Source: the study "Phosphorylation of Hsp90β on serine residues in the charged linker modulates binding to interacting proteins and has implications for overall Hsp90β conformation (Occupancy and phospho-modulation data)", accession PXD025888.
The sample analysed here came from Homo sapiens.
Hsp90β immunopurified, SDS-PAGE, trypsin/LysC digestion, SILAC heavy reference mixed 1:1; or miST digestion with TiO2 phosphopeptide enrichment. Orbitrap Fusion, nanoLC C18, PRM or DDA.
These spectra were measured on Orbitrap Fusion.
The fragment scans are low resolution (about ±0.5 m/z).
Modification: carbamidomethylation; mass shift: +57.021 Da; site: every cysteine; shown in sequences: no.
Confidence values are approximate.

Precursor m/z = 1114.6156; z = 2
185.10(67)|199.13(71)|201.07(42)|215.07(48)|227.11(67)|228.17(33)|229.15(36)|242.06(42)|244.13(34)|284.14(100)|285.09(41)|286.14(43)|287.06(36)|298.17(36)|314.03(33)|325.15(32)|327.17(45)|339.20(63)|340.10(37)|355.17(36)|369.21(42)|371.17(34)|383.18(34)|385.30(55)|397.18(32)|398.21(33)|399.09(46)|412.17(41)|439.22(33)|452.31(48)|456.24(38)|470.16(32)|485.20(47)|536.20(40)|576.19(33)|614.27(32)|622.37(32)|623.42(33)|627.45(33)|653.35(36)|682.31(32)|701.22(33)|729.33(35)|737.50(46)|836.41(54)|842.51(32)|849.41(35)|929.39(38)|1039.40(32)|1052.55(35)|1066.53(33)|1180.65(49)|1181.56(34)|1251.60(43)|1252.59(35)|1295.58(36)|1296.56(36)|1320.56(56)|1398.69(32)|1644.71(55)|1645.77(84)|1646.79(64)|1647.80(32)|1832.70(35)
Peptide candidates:
#1 IIGINGDFFANMVVDAVLAIK(+8) (99%)
Monoisotopic mass: 2227.2166 Da
Bond coverage: 12 of 20
Organism: Homo sapiens
Identified fragments: a2 199.13, b2 227.11, b3 284.14, y3 339.20, b4 397.18, y4 452.31, y6 622.37, y7 737.50, y8 836.41, y10 1066.53, y11 1180.65, y11 isotope 1181.56, y12 1251.60, y12 isotope 1252.59, y13 1398.69